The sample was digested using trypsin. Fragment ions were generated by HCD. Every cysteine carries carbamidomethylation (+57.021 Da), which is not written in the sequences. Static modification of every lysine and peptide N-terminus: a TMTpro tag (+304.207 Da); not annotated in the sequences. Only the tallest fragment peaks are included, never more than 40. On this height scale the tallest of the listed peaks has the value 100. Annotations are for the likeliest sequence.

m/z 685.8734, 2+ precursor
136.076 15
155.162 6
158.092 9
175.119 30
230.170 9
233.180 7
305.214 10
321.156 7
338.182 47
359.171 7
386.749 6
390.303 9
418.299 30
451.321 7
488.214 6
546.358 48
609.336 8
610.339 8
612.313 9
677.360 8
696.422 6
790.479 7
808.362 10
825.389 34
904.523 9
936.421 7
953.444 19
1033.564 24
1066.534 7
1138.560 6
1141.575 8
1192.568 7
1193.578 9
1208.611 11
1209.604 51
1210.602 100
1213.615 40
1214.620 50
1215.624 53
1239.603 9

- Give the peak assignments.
  136.076 -> immonium Y | 158.092 -> y1-NH3 | 175.119 -> y1 | 305.214 -> whole tag | 321.156 -> y2-NH3 | 338.182 -> y2 | 359.171 -> internal PFN | 390.303 -> a1 | 418.299 -> b1 | 488.214 -> internal PFNE | 546.358 -> b2 | 677.360 -> parent-NH3^2 | 790.479 -> b4 | 808.362 -> y6-NH3 | 825.389 -> y6 | 904.523 -> b5 | 936.421 -> y7-NH3 | 953.444 -> y7 | 1033.564 -> b6

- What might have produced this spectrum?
  #1 LQPFNEYR (0.99)

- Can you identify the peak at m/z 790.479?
  What appears at m/z 790.479 is b4, namely the first 4 residues (LQPF), charge 1+.

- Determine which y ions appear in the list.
  y1, y2, y6 and y7.

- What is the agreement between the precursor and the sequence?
  Error +0.6 ppm vs. calculated m/z 685.8730.

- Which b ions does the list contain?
  b1, b2, b4, b5 and b6.